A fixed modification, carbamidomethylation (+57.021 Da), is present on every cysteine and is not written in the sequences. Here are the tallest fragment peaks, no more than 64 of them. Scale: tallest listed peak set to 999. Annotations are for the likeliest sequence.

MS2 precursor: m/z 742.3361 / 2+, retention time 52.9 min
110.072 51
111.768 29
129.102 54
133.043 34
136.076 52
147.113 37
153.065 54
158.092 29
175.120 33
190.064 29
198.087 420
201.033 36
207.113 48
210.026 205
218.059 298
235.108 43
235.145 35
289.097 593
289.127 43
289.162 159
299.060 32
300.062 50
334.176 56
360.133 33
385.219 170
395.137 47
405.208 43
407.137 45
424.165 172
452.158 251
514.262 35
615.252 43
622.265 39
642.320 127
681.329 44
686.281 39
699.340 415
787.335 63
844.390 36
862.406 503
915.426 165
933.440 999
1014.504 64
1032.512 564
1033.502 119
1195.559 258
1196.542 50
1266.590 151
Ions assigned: 147.113 = y1 +K; 385.219 = y3 +HT; 514.262 = y4 +E; 642.320 = y6 +GA; 699.340 = y7 +G; 862.406 = y8 +Y; 933.440 = y9 +A; 1032.512 = y10 +V; 218.059 = b2 +GC; 289.097 = b3 +A; 452.158 = b4 +Y; 622.265 = b6 +VA; 129.102 = y1-H2O; 681.329 = y7-H2O; 844.390 = y8-H2O; 915.426 = y9-H2O; 1014.504 = y10-H2O; 190.064 = a2; 424.165 = a4; 207.113 = internal AY-CO; 235.108 = internal AY; 334.176 = internal AYV; 395.137 = internal CAY; 110.072 = imm(H); 133.043 = imm(C(cam)); 136.076 = imm(Y)
Matches:
1) GCAYVAYGGAEHTK: 0.99
Mods: only the fixed ones
Elemental formula: C64H94N18O21S
Monoisotopic mass: 1482.6562 Da
Precursor mass error: +1.0 ppm
Share of listed intensity explained: 71%
Measured neutral mass: 1482.658 Da
Stretches of unproven order: G1-C2, G9-A10, H12-T13

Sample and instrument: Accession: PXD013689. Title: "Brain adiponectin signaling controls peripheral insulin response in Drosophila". Taxon: Drosophila melanogaster. Recorded for this sample: material: whole larvae lysate; extract: anti-Myc immunoprecipitation. Protease: trypsin. Instrument used: Q Exactive.